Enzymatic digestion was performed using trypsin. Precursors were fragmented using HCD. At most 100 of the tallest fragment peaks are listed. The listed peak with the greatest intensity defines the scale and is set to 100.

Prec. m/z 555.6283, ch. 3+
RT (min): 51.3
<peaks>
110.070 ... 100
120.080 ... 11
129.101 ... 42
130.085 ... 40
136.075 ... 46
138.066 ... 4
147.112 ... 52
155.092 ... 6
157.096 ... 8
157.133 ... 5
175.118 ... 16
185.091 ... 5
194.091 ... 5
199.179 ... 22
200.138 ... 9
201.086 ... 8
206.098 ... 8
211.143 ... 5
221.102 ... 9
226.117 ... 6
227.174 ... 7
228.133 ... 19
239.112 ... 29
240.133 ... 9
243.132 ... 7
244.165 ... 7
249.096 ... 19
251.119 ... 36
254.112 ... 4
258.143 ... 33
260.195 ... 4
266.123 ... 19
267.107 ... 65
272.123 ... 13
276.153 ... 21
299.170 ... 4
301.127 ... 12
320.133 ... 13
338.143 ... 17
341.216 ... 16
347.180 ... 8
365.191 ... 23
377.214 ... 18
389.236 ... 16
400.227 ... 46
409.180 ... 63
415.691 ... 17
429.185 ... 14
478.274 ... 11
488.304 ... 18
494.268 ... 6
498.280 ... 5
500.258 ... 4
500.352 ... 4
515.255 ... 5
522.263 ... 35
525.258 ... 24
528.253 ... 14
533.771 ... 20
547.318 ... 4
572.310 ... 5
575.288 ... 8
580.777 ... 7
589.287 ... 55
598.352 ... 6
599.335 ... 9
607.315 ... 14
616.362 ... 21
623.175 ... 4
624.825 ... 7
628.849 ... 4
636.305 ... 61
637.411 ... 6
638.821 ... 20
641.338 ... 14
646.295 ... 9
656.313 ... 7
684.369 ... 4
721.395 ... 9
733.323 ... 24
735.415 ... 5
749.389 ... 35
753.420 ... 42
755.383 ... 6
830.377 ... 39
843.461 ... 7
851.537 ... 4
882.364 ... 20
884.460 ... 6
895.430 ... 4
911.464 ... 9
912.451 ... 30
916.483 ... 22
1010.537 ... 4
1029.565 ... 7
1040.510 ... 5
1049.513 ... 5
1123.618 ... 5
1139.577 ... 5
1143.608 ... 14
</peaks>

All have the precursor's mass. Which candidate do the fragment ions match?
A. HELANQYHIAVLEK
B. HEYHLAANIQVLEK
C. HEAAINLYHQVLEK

C fits best.

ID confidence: high
Peaks accounted for: 110.070 = Imm-H, 267.107 = b2, 409.180 = b4, 636.305 = b6, 589.287 = b10 2+, 147.112 = y1, 136.075 = Imm-Y, 129.101 = y1-H2O, 753.420 = y6, 130.085 = y1-NH3, 522.263 = b5, 749.389 = b7, 258.143 = y2-H2O, 912.451 = b8, 239.112 = a2, 525.258 = b9 2+, 365.191 = HQV internal, 916.483 = y7, 276.153 = y2, 616.362 = y5, 638.821 = b11 2+, 228.133 = IN internal, 266.123 = HQ internal, 249.096 = b2-H2O, 377.214 = y6 2+, 488.304 = y4, 338.143 = b3, 341.216 = INL internal, 389.236 = y3, 1143.608 = y9, 429.185 = YHQ internal, 528.253 = NLYH internal, 272.123 = EAA internal, 320.133 = b3-H2O, 301.127 = YH internal, 478.274 = HQVL internal, 599.335 = y5-NH3, 200.138 = IN-CO internal, 721.395 = a7, 201.086 = EA internal, 1029.565 = y8, 580.777 = b10-NH3 2+, 243.132 = LE internal, 494.268 = a5, 598.352 = y5-H2O, 884.460 = a8, 572.310 = y9 2+, 735.415 = y6-H2O, 1049.513 = b9, 895.430 = b8-NH3, 299.170 = AIN internal, 254.112 = EAA-H2O internal, 628.849 = y10 2+